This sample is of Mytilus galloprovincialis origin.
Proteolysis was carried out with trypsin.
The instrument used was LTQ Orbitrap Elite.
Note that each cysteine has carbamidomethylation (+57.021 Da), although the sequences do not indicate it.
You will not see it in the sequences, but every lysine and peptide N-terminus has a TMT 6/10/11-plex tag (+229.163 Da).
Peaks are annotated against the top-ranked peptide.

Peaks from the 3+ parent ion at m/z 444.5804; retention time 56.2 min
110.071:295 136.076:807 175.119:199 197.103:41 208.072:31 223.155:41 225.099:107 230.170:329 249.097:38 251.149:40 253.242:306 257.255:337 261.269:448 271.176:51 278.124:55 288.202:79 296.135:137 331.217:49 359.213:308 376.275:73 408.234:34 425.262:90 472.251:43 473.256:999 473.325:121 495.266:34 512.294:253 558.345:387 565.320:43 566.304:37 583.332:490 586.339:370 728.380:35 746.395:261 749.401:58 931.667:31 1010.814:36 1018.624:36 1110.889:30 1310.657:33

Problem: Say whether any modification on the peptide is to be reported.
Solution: Negative.

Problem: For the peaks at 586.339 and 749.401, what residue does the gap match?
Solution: The gap amounts to 163.062; the matching residue is tyrosine (Y) at residue mass 163.063.

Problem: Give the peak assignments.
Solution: 473.256 (b2), 136.076 (Y immonium), 583.332 (y5), 558.345 (a3), 586.339 (b3), 230.170 (tag ion), 359.213 (b1), 110.071 (H immonium), 746.395 (y6), 512.294 (y4), 175.119 (y1), 296.135 (int. ASH), 225.099 (int. SH), 425.262 (y3), 288.202 (y2), 749.401 (b4), 278.124 (int. ASH-H2O), 271.176 (y2-NH3), 331.217 (a1), 565.320 (y5-H2O), 223.155 (int. HI-CO), 197.103 (int. SH-CO), 251.149 (int. HI), 566.304 (y5-NH3), 728.380 (y6-H2O), 495.266 (y4-NH3), 408.234 (y3-NH3)

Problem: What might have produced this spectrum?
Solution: ENIYASHIR
P(correct): 0.99
Alternatives: none

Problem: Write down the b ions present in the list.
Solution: b1, b2, b3 and b4.